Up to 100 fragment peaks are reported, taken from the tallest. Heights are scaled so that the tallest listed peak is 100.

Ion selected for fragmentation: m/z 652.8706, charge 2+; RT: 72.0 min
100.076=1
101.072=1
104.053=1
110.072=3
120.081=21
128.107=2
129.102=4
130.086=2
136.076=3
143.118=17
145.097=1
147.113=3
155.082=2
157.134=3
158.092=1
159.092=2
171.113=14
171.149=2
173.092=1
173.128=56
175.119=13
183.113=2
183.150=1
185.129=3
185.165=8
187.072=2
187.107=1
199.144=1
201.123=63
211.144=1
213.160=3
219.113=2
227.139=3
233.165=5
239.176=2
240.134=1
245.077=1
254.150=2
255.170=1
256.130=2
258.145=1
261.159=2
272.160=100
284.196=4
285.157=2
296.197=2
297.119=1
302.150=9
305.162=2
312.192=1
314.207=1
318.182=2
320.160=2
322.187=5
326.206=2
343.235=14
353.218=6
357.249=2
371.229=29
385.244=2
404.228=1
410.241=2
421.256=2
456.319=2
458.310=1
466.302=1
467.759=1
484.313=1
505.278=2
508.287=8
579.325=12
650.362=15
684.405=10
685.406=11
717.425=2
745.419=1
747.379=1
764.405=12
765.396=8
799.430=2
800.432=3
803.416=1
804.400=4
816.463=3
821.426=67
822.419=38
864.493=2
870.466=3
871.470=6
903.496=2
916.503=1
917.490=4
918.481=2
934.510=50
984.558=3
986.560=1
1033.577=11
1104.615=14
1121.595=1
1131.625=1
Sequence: SIAVIGNAASVFR, 0.99
Mods: none; Elemental formula: C58H97N17O17; Bond coverage: 11 of 12; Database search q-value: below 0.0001; Organism: Myxococcus xanthus; Neutral mass: 1303.727 Da; Residues the ladder does not order: S1-I2
Identified fragments:
y1	175.12
y2	322.19
y3	421.26
y4	508.29
y5	579.33
y6	650.36
y7	764.41
y8	821.43
y9	934.51
y9++	467.76
y10	1033.58
y11	1104.62
b2	201.12
b3	272.16
b4	371.23
b5	484.31
y1-NH3	158.09
y2-NH3	305.16
y3-NH3	404.23
y7-NH3	747.38
y8-H2O	803.42
y8-NH3	804.40
y9-H2O	916.50
y9-NH3	917.49
b2-H2O	183.11
b3-H2O	254.15
b4-H2O	353.22
b5-H2O	466.30
a2	173.13
a4	343.24
a5	456.32
internal-AV-CO	143.12
internal-IA-CO	157.13
internal-AV	171.11
internal-IA	185.13
internal-VI-CO	185.17
internal-SV	187.11
internal-VI	213.16
internal-ASV-H2O	240.13
internal-ASV	258.15
internal-IAV	284.20
internal-IGN	285.16
immonium F	120.08
Probably co-isolated: ATFIADPEGIIR, charge 2, m/z 651.86; its peaks: b2 173.09, b3 320.16, y4 458.31, y6 684.41, y7 799.43, y8 870.47

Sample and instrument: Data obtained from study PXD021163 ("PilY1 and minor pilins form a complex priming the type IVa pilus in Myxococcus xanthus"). Source organism: Myxococcus xanthus DK 1622. Recorded for this sample: strain: DK1622 derivative. The proteins were cleaved with trypsin. Acquisition instrument: Q Exactive.